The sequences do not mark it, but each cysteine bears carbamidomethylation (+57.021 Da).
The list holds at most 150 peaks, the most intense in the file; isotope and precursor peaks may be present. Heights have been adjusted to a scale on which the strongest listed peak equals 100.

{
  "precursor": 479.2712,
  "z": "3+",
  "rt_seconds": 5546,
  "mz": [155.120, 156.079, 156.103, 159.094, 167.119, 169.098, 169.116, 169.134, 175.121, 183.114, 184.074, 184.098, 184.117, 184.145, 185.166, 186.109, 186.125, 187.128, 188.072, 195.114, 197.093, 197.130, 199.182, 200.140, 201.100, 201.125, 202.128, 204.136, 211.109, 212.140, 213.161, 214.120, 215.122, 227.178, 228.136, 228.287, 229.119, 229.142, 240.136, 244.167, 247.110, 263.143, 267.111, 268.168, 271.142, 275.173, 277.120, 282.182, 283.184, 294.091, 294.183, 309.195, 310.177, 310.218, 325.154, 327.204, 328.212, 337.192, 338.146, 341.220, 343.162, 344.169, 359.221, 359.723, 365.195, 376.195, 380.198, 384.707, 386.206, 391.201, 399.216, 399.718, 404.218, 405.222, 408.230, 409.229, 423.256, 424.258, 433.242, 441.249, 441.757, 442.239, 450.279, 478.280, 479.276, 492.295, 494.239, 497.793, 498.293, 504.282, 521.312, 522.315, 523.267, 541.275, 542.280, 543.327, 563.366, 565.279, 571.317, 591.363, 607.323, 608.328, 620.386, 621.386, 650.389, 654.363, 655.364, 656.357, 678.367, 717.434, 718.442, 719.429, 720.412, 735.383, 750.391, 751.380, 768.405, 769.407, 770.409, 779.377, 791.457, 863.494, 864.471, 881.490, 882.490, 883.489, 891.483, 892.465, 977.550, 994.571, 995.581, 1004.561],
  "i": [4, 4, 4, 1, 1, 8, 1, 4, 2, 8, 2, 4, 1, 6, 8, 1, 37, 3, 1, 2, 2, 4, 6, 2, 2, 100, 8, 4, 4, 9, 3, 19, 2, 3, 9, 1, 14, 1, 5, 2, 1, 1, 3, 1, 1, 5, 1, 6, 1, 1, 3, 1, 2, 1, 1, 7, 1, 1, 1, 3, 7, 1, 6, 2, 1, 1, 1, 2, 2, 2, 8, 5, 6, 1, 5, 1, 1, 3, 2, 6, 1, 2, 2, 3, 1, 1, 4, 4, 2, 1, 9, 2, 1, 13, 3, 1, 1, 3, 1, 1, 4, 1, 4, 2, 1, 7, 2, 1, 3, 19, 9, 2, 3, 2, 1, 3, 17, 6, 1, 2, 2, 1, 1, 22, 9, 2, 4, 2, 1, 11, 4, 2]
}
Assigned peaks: 204.136 [y2 +GK], 275.173 [y3 +A], 404.218 [y4 +E], 541.275 [y5 +H], 271.142 [y5++], 654.363 [y6 +L], 768.405 [y7 +N], 384.707 [y7++], 881.490 [y8 +L], 441.249 [y8++], 994.571 [y9 +I], 497.793 [y9++], 229.119 [b2 +DL], 343.162 [b3 +N], 442.239 [b4 +V], 186.125 [y2-H2O], 386.206 [y4-H2O], 523.267 [y5-H2O], 750.391 [y7-H2O], 751.380 [y7-NH3], 376.195 [y7-NH3++], 864.471 [y8-NH3], 977.550 [y9-NH3], 211.109 [b2-H2O], 325.154 [b3-H2O], 650.389 [b6-H2O], 201.125 [a2], 185.166 [internal VI-CO], 199.182 [internal IL-CO], 200.140 [internal LN-CO], 213.161 [internal VI], 214.120 [internal NV], 227.178 [internal IL], 228.136 [internal LN], 267.111 [internal HE], 327.204 [internal LNV], 338.146 [internal HEA], 341.220 [internal ILN], 365.195 [internal NLH], 380.198 [internal LHE], 478.280 [internal LNLH], 494.239 [internal NLHE], 187.128 [y2-H2O iso1], 202.128 [a2 iso1], 215.122 [internal NV iso1], 344.169 [b3 iso1], 405.222 [y4 iso1], 498.293 [y9++ iso1], 542.280 [y5 iso1], 655.364 [y6 iso1], 769.407 [y7 iso1], 770.409 [y7 iso2], 882.490 [y8 iso1], 883.489 [y8 iso2], 995.581 [y9 iso1]
Peptide: DLNVILNLHEAGK (confidence 99%)
Theoretical neutral mass: 1434.7831 Da
Error: +6.0 ppm
Bonds covered: 10 of 12
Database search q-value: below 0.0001
Protein: Tryptophan--tRNA ligase, cytoplasmic (A0A8R1WEP8)
Precursor neutral mass: 1434.792 Da

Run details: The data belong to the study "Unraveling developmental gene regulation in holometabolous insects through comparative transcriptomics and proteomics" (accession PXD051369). Organism of origin: Bombyx mori. Sample details: material: whole animal; time: egg, freshly laid (white); stage: egg. The proteins had been digested by trypsin. Fragmentation was carried out by HCD, with Orbitrap Exploris 480 as the instrument.